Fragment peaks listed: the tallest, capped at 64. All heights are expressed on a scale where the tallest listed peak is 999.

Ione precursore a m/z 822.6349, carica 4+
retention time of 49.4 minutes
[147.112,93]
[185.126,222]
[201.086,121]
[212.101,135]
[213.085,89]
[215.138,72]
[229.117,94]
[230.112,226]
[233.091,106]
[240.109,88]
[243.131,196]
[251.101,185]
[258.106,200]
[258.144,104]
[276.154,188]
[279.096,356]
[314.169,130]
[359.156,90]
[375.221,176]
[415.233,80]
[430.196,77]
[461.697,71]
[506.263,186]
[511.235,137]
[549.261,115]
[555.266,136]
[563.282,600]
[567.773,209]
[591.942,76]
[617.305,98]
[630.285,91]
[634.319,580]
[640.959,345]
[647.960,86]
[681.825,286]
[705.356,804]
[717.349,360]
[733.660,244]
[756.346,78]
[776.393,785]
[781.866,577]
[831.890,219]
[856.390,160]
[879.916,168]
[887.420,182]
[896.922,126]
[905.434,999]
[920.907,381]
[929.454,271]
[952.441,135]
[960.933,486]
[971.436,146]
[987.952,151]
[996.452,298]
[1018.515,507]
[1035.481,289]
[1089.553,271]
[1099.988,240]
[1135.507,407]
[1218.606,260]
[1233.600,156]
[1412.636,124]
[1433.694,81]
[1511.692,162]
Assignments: 147.112 = y1; 276.154 = y2; 375.221 = y3; 506.263 = y4; 563.282 = y5; 634.319 = y6; 705.356 = y7; 776.393 = y8; 905.434 = y9; 1018.515 = y10; 1089.553 = y11; 1218.606 = y12; 781.866 = y29 4+; 279.096 = b2; 1412.636 = b12; 1511.692 = b13; 756.346 = b13 2+; 856.390 = b15 2+; 920.907 = b16 2+; 971.436 = b17 2+; 1099.988 = b19 2+; 1135.507 = b20 2+; 258.144 = y2-H2O; 887.420 = y9-H2O; 879.916 = y17-H2O 2+; 251.101 = a2; 185.126 = int(AL); 201.086 = int(EA); 212.101 = int(TQ-H2O); 213.085 = int(DP); 215.138 = int(LE-CO); 229.117 = int(DL); 230.112 = int(TQ); 243.131 = int(LE); 258.106 = int(QE); 314.169 = int(EAL); 359.156 = int(ETQ)
Assignment: YDPSENEDLHVLVEAETQEALEAAAGMVEK
Reliability: 0.99
Modifications: none | Theoretical neutral mass: 3286.5187 Da | Error: -2.5 ppm | Bond coverage: 19 of 29 | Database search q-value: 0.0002 | Stretches of unproven order: P3-L12, E14-A15

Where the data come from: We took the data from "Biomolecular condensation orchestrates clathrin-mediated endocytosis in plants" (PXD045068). Species of origin: Arabidopsis thaliana. PSB-D Arabidopsis cell suspension cultures expressing AtEH1-linker-TurboID; biotinylated proteins streptavidin-enriched and digested; LC-MS/MS on Q Exactive; Mascot search; enrichment scored against unrelated-bait TurboID datasets. The sample: strain: PSB-D; material: cell suspension culture. The digestion used trypsin. The spectra were recorded on Q Exactive.